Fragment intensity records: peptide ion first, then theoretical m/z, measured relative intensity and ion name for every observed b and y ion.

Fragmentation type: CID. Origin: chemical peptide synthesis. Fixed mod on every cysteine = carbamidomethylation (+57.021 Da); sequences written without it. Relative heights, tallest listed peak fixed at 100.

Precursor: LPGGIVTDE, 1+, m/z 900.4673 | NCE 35
[325.187,23%] b4
[364.135,3%] y3
[438.271,31%] b5
[463.203,5%] y4
[537.340,55%] b6
[576.288,7%] y5
[633.309,3%] y6
[638.387,21%] b7
[690.330,8%] y7
[753.414,100%] b8
[787.383,53%] y8

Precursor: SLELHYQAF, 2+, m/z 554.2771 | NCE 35
[166.086,21%] y1
[201.123,10%] b2
[237.123,30%] y2
[330.166,4%] b3
[365.182,2%] y3
[389.698,1%] y6 2+
[436.219,6%] b7 2+
[443.250,6%] b4
[454.219,12%] y7 2+
[471.738,64%] b8 2+
[510.761,4%] y8 2+
[528.245,33%] y4
[580.309,11%] b5
[665.304,7%] y5
[743.372,6%] b6
[778.388,12%] y6
[871.431,74%] b7
[907.431,34%] y7
[942.468,100%] b8

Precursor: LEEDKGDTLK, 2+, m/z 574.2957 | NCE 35
[243.134,42%] b2
[260.197,4%] y2
[331.198,2%] y6 2+
[361.245,53%] y3
[372.177,9%] b3
[388.711,3%] y7 2+
[444.701,100%] b8 2+
[453.232,31%] y8 2+
[476.271,4%] y4
[487.203,26%] b4
[517.754,52%] y9 2+
[533.293,47%] y5
[615.298,7%] b5
[661.388,43%] y6
[672.320,2%] b6
[776.415,49%] y7
[787.347,74%] b7
[888.395,20%] b8
[905.457,97%] y8
[1001.479,38%] b9
[1034.500,9%] y9